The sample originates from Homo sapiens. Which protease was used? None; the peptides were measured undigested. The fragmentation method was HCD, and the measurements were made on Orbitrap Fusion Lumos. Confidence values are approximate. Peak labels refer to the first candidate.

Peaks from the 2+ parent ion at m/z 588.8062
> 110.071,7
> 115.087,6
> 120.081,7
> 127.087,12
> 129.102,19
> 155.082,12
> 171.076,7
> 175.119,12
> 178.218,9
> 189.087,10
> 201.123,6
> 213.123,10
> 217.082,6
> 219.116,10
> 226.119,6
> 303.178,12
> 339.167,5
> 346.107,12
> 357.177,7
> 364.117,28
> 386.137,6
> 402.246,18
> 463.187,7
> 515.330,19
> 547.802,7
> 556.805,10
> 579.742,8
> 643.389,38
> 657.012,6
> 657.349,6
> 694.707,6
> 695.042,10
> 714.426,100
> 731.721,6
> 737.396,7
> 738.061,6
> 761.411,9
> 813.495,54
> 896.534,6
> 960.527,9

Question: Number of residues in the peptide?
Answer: It contains 10 residues.

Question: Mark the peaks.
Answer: 175.119 = y1; 189.087 = a2; 217.082 = b2; 303.178 = y2; 346.107 = b3-H2O; 364.117 = b3; 402.246 = y3; 463.187 = b4; 515.330 = y4; 556.805 = precursor-CH4SO++; 643.389 = y5; 714.426 = y6; 813.495 = y7; 896.534 = y8-CH4SO; 960.527 = y8

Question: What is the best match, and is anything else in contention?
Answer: DTM[Oxidation]VAQLVQR
How sure: near certain, 99%

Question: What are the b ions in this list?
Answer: b2, b3 and b4.

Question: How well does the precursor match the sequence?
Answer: The theoretical m/z is 588.8057, which gives an error of +0.8 ppm.